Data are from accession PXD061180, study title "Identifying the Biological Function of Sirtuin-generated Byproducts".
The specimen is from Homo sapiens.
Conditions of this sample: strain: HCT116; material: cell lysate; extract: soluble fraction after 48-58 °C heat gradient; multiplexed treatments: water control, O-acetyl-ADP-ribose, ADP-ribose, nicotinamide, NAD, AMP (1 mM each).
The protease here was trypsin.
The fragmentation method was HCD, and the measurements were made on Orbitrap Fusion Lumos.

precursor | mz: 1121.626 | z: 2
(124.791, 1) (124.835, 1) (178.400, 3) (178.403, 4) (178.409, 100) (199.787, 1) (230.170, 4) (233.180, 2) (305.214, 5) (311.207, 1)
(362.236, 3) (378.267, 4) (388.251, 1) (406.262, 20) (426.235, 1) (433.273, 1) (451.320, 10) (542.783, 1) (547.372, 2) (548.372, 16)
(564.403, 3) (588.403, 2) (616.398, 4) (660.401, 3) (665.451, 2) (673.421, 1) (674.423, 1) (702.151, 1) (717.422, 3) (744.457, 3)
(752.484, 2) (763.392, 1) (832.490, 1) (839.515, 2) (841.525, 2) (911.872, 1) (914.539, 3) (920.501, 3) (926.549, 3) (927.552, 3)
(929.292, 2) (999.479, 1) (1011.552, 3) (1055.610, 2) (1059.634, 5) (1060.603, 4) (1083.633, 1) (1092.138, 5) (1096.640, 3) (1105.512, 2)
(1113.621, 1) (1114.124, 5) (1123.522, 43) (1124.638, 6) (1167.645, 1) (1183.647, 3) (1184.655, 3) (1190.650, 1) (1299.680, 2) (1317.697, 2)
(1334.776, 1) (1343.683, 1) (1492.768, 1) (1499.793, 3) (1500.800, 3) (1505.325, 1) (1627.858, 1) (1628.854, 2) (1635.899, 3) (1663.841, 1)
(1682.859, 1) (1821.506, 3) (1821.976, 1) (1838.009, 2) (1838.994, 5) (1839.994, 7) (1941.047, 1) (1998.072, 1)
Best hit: [+304.2071]-TPLGASLDEQSSSTLK[+304.2071] 99%
Chemical formula: C84[13C]14H166N20[15N]4O34; Monoisotopic mass: 2241.2349 Da; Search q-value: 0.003; Taxon: Homo sapiens; Order taken from the database: P2-L3, S6-D8, E9-Q10
Assignments: 305.214 -> whole tag | 378.267 -> a1 | 406.262 -> b1 | 451.320 -> y1 | 547.372 -> y2-NH3 | 564.403 -> y2 | 588.403 -> a3 | 616.398 -> b3 | 665.451 -> y3 | 673.421 -> b4 | 744.457 -> b5 | 752.484 -> y4 | 839.515 -> y5 | 926.549 -> y6 | 927.552 -> y6 isotope | 1183.647 -> y8 | 1184.655 -> y8 isotope | 1299.680 -> b10-NH3